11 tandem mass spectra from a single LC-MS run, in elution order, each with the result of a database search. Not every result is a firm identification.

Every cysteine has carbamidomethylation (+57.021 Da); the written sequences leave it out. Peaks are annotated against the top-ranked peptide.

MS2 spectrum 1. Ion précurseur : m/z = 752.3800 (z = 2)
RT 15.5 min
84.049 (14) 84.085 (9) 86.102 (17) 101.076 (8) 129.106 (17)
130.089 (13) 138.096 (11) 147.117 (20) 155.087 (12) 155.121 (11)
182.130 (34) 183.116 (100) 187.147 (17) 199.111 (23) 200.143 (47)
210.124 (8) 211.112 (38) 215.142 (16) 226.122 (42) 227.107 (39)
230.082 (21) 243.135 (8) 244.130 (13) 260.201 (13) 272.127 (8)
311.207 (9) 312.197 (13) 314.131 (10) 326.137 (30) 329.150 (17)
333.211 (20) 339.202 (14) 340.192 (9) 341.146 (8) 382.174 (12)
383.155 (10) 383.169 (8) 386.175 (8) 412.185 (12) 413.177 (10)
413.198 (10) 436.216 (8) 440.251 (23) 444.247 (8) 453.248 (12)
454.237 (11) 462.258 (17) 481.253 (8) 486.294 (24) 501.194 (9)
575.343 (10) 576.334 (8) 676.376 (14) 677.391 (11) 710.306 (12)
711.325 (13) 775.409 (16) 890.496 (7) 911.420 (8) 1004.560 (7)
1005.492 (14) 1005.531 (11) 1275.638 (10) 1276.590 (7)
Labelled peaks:
- y1, 147.117
- y3, 333.211
- y4, 462.258
- y5, 575.343
- y6, 676.376
- y8, 890.496
- y9, 1005.492
- y12, 1276.590
- y1-NH3, 130.089
- y4-H2O, 444.247
- b2-H2O, 210.124
- b2-NH3, 211.112
- b3-NH3, 326.137
- b4-H2O, 382.174
- b4-NH3, 383.155
- b5-H2O, 481.253
- b9-H2O, 911.420
- a2, 200.143
- VDG internal, 272.127
- y6 13C, 677.391
Putative peptide: QVDGVDDVTLESVK - 80% or QVDGVNDVTLESVK at M+1 - 20%

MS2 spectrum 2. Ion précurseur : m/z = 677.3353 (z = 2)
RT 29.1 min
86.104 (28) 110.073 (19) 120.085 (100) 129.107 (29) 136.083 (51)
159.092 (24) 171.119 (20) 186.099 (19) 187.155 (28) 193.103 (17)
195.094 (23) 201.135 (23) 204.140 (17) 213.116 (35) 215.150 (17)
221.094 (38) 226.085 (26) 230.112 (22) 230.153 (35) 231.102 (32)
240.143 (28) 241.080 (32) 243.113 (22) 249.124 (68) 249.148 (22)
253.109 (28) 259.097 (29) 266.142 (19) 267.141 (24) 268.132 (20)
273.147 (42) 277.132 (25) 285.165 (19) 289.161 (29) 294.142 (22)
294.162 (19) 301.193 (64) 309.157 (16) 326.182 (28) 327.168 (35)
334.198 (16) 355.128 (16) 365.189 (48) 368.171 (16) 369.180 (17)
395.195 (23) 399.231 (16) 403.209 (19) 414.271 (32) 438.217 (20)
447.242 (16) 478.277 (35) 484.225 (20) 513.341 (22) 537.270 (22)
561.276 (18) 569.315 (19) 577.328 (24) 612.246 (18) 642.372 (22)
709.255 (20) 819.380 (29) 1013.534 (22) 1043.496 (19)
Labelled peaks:
- y2, 294.142
- y3, 365.189
- y4, 478.277
- y5, 577.328
- y2-CH4SO, 230.153
- y2-NH3, 277.132
- y3-CH4SO, 301.193
- y4-CH4SO, 414.271
- y5-CH4SO, 513.341
- b2-H2O, 259.097
- b10-NH3, 1043.496
- a1, 120.085
- a2, 249.124
Putative peptide: FESNGLEVIAM[Oxidation]K - 90%

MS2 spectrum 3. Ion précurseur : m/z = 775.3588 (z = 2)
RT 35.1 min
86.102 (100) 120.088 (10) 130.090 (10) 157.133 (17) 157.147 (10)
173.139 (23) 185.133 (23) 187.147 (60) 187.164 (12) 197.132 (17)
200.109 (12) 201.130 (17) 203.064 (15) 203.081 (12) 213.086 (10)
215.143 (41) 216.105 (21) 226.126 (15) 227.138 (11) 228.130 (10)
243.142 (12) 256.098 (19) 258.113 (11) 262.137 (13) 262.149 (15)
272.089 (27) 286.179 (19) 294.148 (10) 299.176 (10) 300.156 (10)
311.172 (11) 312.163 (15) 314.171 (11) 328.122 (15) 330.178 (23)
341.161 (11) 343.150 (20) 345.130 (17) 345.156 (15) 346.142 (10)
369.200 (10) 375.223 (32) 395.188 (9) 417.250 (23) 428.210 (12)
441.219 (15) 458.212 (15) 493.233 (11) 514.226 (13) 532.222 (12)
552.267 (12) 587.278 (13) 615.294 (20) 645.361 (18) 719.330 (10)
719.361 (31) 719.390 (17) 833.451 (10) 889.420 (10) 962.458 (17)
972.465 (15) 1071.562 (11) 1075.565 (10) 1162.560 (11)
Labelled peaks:
- y4, 417.250
- y6, 645.361
- b2, 215.143
- b3, 286.179
- y1-NH3, 130.090
- y9-CH4SO, 972.465
- b2-H2O, 197.132
- a2, 187.147
Putative peptide: TIAEVM[Oxidation]EDIDAQAK - 90%

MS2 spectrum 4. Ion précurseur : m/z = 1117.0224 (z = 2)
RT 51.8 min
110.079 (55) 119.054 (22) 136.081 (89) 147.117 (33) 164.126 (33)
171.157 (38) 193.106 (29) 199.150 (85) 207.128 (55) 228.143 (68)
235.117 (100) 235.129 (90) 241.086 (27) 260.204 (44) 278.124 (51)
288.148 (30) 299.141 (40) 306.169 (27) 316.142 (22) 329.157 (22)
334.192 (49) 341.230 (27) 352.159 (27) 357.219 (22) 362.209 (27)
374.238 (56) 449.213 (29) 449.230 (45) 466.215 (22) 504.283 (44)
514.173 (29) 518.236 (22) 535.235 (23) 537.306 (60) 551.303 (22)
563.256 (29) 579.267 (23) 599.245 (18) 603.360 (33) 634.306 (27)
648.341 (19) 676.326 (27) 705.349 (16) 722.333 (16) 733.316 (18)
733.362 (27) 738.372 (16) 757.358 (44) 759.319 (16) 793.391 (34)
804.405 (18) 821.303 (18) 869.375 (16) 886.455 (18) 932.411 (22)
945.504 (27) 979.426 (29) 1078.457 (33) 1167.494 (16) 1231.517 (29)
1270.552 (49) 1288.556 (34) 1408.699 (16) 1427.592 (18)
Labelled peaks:
- y1, 147.117
- y2, 260.204
- y3, 374.238
- y4, 537.306
- y6, 757.358
- y7, 886.455
- y10, 1231.517
- y11, 1288.556
- b2, 199.150
- b5, 504.283
- b6, 603.360
- b9, 945.504
- y3-NH3, 357.219
- y7-NH3, 869.375
- y11-H2O, 1270.552
- PHV internal, 334.192
- HVD internal, 352.159
- PHVD internal, 449.213
- PHVDN internal, 563.256
Putative peptide: VVAPHVDNLGSEEEGYYNLK - 99%

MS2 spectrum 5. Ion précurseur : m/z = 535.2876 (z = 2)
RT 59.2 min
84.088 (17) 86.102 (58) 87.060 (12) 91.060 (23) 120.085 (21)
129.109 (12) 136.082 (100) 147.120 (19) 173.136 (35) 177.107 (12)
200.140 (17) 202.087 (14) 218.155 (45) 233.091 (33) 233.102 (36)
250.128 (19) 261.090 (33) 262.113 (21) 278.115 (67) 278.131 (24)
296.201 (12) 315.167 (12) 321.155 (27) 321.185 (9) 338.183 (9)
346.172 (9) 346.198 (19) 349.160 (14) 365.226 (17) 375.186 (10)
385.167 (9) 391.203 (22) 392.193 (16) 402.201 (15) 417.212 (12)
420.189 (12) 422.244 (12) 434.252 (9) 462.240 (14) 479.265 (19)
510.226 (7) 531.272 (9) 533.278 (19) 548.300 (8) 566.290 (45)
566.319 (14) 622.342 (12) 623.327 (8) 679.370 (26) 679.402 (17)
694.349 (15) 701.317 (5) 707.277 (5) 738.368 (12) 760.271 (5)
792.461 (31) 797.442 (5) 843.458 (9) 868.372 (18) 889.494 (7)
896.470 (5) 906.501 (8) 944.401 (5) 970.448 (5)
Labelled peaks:
- y2, 218.155
- y3, 365.226
- y4, 422.244
- y5, 479.265
- y6, 566.290
- y7, 679.370
- y8, 792.461
- y9, 906.501
- b2, 278.115
- b3, 391.203
- y2-H2O, 200.140
- y5-NH3, 462.240
- y6-H2O, 548.300
- y9-NH3, 889.494
- b2-NH3, 261.090
- a2, 250.128
- SGG internal, 202.087
- LSGG internal, 315.167
Putative peptide: YNLLSGGFAK - 99%

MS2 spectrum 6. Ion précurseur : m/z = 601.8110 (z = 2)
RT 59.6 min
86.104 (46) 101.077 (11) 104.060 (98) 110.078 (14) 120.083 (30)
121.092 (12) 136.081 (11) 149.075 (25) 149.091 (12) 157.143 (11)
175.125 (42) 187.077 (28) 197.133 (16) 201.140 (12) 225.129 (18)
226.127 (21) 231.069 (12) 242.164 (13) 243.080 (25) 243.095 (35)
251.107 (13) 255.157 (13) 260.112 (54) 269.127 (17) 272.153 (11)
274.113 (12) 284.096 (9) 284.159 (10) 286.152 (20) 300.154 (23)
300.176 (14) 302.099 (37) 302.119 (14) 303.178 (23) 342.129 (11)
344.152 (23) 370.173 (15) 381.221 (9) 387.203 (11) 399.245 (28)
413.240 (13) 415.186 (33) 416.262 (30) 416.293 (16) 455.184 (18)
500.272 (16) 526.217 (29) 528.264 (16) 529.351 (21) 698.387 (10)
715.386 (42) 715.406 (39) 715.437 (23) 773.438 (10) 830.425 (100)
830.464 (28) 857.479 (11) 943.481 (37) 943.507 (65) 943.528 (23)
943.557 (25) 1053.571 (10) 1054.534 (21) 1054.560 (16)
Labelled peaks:
- y1, 175.125
- y2, 303.178
- y3, 416.262
- y4, 529.351
- y6, 715.406
- y7, 830.425
- y8, 943.528
- b2, 260.112
- y2-NH3, 286.152
- y3-NH3, 399.245
- y6-NH3, 698.387
- y9-H2O, 1053.571
- y9-NH3, 1054.560
- b2-NH3, 243.080
- DAL internal, 300.154
- DDA internal, 302.099
- IDD internal, 344.152
- DALL internal, 413.240
- IDDA internal, 415.186
Putative peptide: MQIDDALLQR - 99%

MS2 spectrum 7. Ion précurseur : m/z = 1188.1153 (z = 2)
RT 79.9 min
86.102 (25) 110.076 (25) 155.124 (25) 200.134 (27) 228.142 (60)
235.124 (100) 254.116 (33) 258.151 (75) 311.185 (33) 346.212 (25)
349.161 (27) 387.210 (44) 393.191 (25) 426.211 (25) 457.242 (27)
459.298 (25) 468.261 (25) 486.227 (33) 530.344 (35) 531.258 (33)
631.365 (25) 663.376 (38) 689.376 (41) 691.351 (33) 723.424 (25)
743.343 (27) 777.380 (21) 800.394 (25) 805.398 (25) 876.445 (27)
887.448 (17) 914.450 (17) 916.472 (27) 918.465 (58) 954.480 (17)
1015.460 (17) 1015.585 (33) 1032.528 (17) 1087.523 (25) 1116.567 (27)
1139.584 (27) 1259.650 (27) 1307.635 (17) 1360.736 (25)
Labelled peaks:
- y3, 346.212
- y4, 459.298
- y5, 530.344
- y6, 631.365
- y10, 1015.585
- b2, 228.142
- b4, 457.242
- b6, 691.351
- b7, 805.398
- b8, 918.465
- b9, 1032.528
- b11, 1259.650
- b12, 1360.736
- y2-NH3, 258.151
- y13-H2O++, 663.376
- b17-H2O++, 914.450
- a2, 200.134
- PH internal, 235.124
- PHN internal, 349.161
- PHNLNL internal, 689.376
Putative peptide: NITQPHNLNLNTPSSLTALAQK - 99%

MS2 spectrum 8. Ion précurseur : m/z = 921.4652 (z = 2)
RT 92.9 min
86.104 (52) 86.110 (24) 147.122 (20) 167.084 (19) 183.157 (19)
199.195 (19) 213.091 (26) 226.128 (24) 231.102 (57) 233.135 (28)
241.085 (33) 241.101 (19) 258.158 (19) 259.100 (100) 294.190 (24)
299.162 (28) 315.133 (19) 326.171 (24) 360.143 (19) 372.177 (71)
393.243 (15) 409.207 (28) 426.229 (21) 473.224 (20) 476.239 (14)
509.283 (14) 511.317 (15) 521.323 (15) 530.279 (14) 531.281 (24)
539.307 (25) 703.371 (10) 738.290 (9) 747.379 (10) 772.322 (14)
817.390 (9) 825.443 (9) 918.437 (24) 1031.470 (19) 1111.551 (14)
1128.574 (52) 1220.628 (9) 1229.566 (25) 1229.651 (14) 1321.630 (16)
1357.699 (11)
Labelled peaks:
- y4, 476.239
- y6, 703.371
- y7, 817.390
- y8, 918.437
- y10, 1128.574
- y11, 1229.651
- y12, 1357.699
- b2, 259.100
- b3, 372.177
- y10-NH3, 1111.551
- b2-H2O, 241.085
- a2, 231.102
- NAE internal, 315.133
- PLTN internal, 426.229
Putative peptide: EEILQTPLTNLNAEEK - 99%

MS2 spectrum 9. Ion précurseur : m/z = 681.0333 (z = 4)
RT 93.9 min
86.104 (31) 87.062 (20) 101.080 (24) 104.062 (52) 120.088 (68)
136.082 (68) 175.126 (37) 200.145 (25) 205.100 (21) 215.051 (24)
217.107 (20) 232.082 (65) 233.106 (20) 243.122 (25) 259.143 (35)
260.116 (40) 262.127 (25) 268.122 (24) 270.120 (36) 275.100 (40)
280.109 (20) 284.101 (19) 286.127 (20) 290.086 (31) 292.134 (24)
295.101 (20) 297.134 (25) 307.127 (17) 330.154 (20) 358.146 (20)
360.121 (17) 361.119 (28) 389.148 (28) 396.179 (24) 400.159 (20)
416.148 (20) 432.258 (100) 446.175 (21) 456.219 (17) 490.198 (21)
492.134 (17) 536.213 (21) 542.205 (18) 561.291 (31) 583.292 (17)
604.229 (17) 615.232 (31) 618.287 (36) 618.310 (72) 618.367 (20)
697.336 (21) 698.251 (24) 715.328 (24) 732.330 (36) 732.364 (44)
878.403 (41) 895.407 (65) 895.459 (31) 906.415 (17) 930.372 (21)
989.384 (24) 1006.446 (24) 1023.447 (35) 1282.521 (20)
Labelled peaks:
- y4, 432.258
- y5, 561.291
- y6, 618.310
- y7, 732.364
- y8, 895.407
- y9, 1023.447
- b2, 232.082
- b3, 361.119
- y2-NH3, 259.143
- y7-NH3, 715.328
- y8-NH3, 878.403
- y9-NH3, 1006.446
- EMQ internal, 389.148
Putative peptide: ACEMQNGGGCFNLGAMQYNGEGVTR - 90%

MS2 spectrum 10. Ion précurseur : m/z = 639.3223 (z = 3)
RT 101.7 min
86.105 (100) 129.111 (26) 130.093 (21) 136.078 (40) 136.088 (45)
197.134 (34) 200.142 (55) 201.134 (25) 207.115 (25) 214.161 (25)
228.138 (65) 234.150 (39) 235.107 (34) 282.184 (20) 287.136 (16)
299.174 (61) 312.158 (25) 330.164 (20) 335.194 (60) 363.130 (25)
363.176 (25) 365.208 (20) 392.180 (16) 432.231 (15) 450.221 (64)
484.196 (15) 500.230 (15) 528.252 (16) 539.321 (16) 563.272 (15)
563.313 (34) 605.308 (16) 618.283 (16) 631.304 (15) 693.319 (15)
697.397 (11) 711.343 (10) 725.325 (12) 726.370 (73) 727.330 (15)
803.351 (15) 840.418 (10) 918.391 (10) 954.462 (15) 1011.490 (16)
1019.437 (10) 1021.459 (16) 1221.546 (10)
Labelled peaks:
- y2, 234.150
- y3, 335.194
- y4, 450.221
- y5, 563.313
- y6, 726.370
- y8, 954.462
- y9, 1011.490
- y10++, 563.272
- b2, 228.138
- b3, 299.174
- a2, 200.142
- AY-CO internal, 207.115
- AY internal, 235.107
- EIS-H2O internal, 312.158
- EIS internal, 330.164
- DIY internal, 392.180
- imm. Y, 136.078
Putative peptide: NIAYEISNGDIYLDTSK - 80% or NIAYQISNGDIYLDTSK at M+1 - 20%

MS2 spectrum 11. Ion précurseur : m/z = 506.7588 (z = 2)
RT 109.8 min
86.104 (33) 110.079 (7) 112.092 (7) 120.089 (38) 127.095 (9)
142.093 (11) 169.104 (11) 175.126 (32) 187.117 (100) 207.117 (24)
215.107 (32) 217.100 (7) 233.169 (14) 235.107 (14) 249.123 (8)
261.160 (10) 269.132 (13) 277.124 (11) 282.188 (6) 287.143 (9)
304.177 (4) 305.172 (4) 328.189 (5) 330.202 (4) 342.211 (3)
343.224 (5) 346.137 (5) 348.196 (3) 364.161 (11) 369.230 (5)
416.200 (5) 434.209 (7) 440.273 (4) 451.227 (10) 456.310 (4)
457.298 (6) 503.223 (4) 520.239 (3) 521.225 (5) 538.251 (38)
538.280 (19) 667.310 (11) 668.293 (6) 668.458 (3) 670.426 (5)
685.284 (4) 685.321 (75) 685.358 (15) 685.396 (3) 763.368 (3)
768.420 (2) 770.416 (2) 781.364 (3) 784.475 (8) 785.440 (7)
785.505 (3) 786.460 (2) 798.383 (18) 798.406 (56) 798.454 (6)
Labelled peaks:
- y3, 451.227
- y4, 538.251
- y5, 685.321
- y6, 798.406
- b2, 215.107
- b3, 328.189
- y2-NH3, 287.143
- y3-NH3, 434.209
- y4-H2O, 520.239
- y4-NH3, 521.225
- y5-H2O, 667.310
- y5-NH3, 668.293
- y6-NH3, 781.364
Putative peptide: DVLFSFER - 99%

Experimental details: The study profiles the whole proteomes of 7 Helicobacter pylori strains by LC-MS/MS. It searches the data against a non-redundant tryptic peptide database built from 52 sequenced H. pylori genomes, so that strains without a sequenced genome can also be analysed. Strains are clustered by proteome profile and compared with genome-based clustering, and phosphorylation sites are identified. The digesting enzyme was trypsin.